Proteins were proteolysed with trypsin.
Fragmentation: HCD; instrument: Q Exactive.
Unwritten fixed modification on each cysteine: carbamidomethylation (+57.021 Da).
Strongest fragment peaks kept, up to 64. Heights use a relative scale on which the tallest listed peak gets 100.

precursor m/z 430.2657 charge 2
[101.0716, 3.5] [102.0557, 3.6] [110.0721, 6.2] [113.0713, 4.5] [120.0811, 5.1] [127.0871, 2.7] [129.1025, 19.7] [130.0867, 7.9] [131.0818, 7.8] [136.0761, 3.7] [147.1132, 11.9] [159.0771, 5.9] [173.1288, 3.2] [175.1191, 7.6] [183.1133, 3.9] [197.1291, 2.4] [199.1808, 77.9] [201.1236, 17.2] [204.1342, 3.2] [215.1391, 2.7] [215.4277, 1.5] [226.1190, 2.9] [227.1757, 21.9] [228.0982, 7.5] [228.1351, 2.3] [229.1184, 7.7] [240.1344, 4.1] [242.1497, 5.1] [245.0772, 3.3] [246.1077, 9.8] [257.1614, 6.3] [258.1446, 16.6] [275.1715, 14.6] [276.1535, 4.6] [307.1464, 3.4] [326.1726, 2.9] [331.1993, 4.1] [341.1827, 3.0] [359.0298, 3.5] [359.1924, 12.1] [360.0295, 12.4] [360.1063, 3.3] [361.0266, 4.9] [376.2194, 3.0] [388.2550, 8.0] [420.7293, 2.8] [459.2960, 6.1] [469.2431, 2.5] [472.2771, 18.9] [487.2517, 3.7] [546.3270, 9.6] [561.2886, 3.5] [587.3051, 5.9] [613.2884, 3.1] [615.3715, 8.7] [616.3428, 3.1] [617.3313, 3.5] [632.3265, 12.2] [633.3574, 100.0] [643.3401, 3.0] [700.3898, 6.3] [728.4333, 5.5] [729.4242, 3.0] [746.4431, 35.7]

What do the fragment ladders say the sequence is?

Precursor m/z 430.2657 at 2+ works out to 858.517 Da neutral mass.

y ladder (C-terminus first), start = water + proton (19.018):
y1 147.1132: +128.0954 = K
y2 275.1715: +128.0583 = Q
y3 388.2550: +113.0835 = L/I
y4 459.2960: +71.0410 = A
y5 546.3270: +87.0310 = S
y6 633.3574: +87.0304 = S
y7 746.4431: +113.0857 = L/I
End of the y ladder to MH+: 113.08 = L/I

b ladder from the N-terminus, baseline proton = 1.007:
b2 227.1757: +226.1684 = perhaps L/I + L/I
b? 472.2771: +245.1014 = a mass that would fit M + N
From the end of the b ladder to the whole peptide (MH+, less water): 369.24 = a stretch that the mass alone does not identify

The spectrum is assigned to ILSSALQK, calculated mass 858.517 Da. Telling L from I takes more than these masses.

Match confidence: confident, 98%
Fragment ions: 101.0716 = Imm-Q, 129.1025 = y(1)-H2O, 130.0867 = y(1)-NH3, 131.0818 = int(SA-CO), 147.1132 = y(1), 159.0771 = int(SA), 173.1288 = int(LS-CO), 183.1133 = int(LS-H2O), 199.1808 = a(2), 201.1236 = int(LS), 227.1757 = b(2), 228.0982 = int(SSA-H2O), 242.1497 = int(LQ), 246.1077 = int(SSA), 257.1614 = y(2)-H2O, 258.1446 = y(2)-NH3, 275.1715 = y(2), 359.1924 = int(LSSA), 388.2550 = y(3), 459.2960 = y(4), 472.2771 = b(5), 546.3270 = y(5), 633.3574 = y(6), 728.4333 = y(7)-H2O, 746.4431 = y(7)